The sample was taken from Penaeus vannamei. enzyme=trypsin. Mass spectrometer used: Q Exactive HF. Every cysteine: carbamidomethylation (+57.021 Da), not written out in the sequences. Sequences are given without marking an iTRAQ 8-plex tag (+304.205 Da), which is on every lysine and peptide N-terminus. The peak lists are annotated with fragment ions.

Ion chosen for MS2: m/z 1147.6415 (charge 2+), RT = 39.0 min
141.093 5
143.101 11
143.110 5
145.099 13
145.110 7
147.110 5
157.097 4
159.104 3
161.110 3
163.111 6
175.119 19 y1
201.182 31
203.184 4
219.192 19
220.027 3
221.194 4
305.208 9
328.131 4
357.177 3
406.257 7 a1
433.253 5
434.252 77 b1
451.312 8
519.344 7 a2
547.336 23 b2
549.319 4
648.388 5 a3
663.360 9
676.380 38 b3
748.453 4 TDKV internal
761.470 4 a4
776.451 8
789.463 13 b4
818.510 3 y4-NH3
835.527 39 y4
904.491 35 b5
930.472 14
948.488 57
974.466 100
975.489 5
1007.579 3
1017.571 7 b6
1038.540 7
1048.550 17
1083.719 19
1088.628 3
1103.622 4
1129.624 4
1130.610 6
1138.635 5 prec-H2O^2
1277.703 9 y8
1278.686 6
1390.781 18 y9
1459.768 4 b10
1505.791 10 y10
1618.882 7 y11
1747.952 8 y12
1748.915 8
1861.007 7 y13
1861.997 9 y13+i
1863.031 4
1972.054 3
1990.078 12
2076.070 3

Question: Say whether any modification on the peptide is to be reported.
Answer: Modifications to report: none.

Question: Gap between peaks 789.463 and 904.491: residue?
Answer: The spacing of 115.028 matches aspartate (D), whose residue mass is 115.027.

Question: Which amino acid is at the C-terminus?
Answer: Arginine [R].

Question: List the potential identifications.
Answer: EIEIDIEPTDKVER
Confidence: 99%

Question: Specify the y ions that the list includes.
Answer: y1, y4, y8, y9, y10, y11, y12 and y13.

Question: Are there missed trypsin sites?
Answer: 1, namely after K11.

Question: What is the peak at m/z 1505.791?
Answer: mz=1505.791; ion=y10; description=the last 10 residues (DIEPTDKVER), charge 1+